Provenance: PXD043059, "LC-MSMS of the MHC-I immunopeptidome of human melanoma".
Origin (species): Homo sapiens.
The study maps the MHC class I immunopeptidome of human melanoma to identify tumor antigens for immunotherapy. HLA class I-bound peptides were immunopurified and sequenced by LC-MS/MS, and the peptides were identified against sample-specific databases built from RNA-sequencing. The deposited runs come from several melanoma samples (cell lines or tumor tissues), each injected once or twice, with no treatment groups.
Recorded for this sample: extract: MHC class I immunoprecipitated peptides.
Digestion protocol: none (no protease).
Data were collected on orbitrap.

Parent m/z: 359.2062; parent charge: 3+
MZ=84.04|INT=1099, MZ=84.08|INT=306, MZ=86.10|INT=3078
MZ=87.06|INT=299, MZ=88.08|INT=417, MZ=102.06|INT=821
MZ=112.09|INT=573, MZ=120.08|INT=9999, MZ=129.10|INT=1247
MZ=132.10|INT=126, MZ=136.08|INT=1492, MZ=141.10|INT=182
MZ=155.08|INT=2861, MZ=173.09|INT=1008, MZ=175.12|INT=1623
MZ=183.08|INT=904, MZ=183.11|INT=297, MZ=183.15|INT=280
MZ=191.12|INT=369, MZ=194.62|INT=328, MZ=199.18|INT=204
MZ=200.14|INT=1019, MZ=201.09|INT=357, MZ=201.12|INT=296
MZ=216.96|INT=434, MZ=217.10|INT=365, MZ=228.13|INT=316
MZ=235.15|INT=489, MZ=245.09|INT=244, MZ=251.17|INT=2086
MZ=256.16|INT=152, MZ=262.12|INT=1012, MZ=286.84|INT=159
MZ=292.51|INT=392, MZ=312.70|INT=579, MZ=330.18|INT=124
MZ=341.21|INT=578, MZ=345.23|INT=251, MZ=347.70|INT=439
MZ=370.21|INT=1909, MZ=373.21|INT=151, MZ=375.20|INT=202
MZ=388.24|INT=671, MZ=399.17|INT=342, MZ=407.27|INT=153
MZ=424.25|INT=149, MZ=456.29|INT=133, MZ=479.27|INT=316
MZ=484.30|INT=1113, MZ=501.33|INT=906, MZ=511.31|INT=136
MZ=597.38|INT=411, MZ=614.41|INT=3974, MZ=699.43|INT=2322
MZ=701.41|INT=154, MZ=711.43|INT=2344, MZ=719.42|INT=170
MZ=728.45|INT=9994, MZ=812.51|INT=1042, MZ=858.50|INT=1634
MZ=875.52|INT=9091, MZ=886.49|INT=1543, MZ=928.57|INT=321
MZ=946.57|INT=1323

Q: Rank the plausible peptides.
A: EAFNIIGRR (99%)

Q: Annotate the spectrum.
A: y1 (175.12); y3 (388.24); y3^2 (194.62); y4 (501.33); y4^2 (251.17); y5 (614.41); y6 (728.45); y7 (875.52); y7^3 (292.51); y8 (946.57); b2 (201.09); y4-NH3 (484.30); y5-NH3 (597.38); y6-NH3 (711.43); y7-NH3 (858.50); b2-H2O (183.08); a1 (102.06); a2 (173.09); internal-NI-CO (200.14); internal-NI (228.13); internal-FN (262.12); internal-FNI (375.20); imm. E-H2O (84.04); imm. L/I (86.10); imm. N (87.06); imm. R-NH3 (112.09); imm. F (120.08)